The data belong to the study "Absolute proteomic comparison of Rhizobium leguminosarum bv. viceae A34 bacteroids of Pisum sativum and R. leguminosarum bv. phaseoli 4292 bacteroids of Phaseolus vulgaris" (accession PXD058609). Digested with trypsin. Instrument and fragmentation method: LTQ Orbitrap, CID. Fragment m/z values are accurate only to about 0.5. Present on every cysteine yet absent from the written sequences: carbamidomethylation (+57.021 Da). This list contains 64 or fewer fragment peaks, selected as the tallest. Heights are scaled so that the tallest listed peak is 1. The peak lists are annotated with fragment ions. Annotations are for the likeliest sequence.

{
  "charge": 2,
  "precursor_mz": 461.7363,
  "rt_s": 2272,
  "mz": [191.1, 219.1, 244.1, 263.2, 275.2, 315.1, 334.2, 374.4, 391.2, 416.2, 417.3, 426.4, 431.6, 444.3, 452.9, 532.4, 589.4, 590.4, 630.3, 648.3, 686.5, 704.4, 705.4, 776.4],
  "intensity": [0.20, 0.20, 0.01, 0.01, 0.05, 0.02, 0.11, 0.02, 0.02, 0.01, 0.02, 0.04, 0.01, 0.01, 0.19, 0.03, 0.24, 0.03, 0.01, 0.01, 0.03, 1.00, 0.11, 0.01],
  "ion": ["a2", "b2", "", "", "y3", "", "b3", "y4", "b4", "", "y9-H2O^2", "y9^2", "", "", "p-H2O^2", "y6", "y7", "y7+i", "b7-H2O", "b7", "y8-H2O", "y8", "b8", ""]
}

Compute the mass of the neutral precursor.
That works out to 921.458 Da: (m/z − 1.00728) × 2.

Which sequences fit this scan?
AFDGASVGAK
How sure: 0.99

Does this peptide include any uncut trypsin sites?
No missed sites.

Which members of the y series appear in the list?
y3, y4, y6, y7, y8 and y9.

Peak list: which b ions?
b2, b3, b4, b7 and b8.

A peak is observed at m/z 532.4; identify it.
m/z 532.4 represents y6, namely the last 6 residues (ASVGAK), charge 1+.